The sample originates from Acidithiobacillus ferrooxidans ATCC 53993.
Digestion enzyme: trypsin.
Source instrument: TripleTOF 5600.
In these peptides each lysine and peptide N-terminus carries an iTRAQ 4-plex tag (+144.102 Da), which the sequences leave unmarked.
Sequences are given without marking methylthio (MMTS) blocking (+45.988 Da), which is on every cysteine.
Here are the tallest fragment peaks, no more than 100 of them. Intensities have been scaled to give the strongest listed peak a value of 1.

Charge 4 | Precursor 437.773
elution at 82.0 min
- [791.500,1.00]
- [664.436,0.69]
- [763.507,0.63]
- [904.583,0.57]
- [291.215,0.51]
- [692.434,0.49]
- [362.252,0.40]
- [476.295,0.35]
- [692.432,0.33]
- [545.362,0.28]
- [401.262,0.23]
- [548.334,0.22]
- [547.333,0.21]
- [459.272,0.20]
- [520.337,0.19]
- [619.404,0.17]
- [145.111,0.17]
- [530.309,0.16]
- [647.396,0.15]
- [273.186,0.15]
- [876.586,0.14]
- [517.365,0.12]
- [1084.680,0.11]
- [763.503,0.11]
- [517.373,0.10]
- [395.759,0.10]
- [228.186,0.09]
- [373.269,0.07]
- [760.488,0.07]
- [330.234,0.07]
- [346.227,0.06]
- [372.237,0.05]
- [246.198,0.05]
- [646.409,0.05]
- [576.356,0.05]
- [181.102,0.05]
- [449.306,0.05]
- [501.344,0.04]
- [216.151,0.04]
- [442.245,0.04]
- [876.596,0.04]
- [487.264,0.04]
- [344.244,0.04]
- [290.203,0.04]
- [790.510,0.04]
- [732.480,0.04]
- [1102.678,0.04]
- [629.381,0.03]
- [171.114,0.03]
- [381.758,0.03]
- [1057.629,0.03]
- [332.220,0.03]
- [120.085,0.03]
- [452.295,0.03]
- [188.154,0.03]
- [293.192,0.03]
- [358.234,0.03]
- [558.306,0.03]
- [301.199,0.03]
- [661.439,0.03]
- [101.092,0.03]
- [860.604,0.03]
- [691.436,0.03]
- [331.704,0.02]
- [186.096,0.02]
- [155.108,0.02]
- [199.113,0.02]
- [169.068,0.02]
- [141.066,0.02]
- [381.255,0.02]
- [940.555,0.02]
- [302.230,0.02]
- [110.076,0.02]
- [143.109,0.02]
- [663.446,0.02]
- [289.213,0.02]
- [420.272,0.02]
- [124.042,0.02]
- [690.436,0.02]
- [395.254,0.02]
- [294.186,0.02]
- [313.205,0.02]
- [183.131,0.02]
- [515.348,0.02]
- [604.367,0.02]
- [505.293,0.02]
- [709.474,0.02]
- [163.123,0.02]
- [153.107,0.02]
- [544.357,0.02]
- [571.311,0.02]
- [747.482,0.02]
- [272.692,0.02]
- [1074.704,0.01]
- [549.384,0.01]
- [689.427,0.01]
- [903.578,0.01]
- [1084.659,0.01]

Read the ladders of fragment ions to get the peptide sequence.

The precursor m/z of 437.773 at charge 4+ translates to a neutral mass of 1747.063 Da.

y ladder as read from the C-terminus, with water plus a proton (19.018) as the base:
y1 291.215: +272.197 = K(+144.10)
y2 362.252: +71.037 = A
y3 476.295: +114.043 = N
y4 547.333: +71.038 = A
y5 646.409: +99.076 = V
Going from the last y ion to the whole peptide (MH+): 1101.66 = a gap of unknown composition

b ions, from the N-terminus, starting at a proton (1.007):
b ion 545.362: +544.355 = tentatively K(+144.10) + Q, after taking off the terminal +144.10, order unknown
b ion 692.434: +147.072 = F
b ion 791.500: +99.066 = V
b ion 904.583: +113.083 = L/I
b ion 1102.678: +198.095 = tentatively P + T, order unknown

So far the sequence reads (544.355 Da)FVL(198.095 Da)VANAK, with masses in place of the unread parts. I and L are not distinguished.

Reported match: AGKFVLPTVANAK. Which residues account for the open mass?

[iTRAQ4plex]-AGK[iTRAQ4plex] weighs 544.358, for the gap of 544.355.
PT weighs 198.100, for the gap of 198.095.
Peptide mass: 1747.072 Da (calculated).

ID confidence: confident, 99%
What each peak is:
145.111,cleaved tag
171.114,int(VA)
188.154,a1
273.186,b3^2
291.215,y1
344.244,y2-18
362.252,y2
420.272,int(KF)
459.272,y3-17
476.295,y3
517.373,a3
530.309,y4-17
545.362,b3
547.333,y4
629.381,y5-17
646.409,y5
664.436,a4
692.434,b4
763.507,a5
791.500,b5
876.596,a6
904.583,b6
940.555,y8-17
1084.680,b8-18
1102.678,b8